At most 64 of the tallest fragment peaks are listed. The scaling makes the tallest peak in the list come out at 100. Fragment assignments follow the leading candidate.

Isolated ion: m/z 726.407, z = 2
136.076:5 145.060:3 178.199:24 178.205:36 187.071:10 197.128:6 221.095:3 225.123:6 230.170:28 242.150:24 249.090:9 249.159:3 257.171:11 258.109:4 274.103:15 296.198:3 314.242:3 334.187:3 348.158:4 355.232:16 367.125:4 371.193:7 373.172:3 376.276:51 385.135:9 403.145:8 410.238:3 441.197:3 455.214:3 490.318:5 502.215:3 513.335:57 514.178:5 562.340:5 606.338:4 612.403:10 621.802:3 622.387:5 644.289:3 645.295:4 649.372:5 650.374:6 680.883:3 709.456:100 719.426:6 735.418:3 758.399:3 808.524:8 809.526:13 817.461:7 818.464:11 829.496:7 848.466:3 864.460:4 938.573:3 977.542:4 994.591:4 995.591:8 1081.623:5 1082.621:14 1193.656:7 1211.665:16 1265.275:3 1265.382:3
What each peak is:
145.060: internal SG
187.071: internal GE
197.128: internal VP
225.123: b2-NH3
230.170: intact tag
242.150: b2
258.109: internal QE
274.103: internal ESG
296.198: internal VPV
334.187: internal PVH
371.193: b3
373.172: internal SGEV
376.276: y1
403.145: internal ESGE
441.197: b4-NH3
513.335: y2
612.403: y3
644.289: b6
709.456: y4
808.524: y5
994.591: y7
1081.623: y8
Peptide: LQESGEVPVHK[+229.1629], 99%
Modifications: a TMT 6/10/11-plex tag on K11 | Elemental formula: C61[13C]4H107N16[15N]O20 | Calculated monoisotopic mass: 1450.7983 Da | Share of listed intensity explained: 55% | Bonds covered: 8 of 10 | Protein's organism: Mus musculus

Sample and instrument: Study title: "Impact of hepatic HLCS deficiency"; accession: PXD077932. Organism of origin: Mus musculus. The proteins underwent trypsin digestion. Data were collected with HCD fragmentation on Orbitrap Fusion Lumos.